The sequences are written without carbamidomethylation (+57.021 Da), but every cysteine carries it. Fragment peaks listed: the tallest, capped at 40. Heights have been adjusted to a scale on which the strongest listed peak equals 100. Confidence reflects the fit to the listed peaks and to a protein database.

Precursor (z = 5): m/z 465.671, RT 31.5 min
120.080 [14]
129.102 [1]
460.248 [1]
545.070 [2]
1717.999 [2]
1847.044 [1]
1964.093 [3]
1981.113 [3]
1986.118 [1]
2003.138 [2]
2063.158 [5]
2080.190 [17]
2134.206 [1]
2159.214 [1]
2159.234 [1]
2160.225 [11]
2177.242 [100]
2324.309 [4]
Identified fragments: 460.248 is y4, 1981.113 is y17, 2080.190 is y18 +V, 2177.242 is y19 +P, 1964.093 is y17-NH3, 2063.158 is y18-NH3, 2159.234 is y19-H2O, 2160.225 is y19-NH3, 1847.044 is b16-H2O, 2324.309 is precursor, 120.080 is immonium F
Top hit: FPVGRVHRLLRKGNYAERVG
Confidence: uncertain
Measured neutral mass: 2323.319 Da

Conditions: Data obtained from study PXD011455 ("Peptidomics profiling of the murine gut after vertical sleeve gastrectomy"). Taxon: Mus musculus. Sample details: extract: 80% acetonitrile supernatant, HLB solid phase extraction, reduced and alkylated peptides. Peptides analyzed as is, no protease digest. For these measurements the instrument was Q Exactive.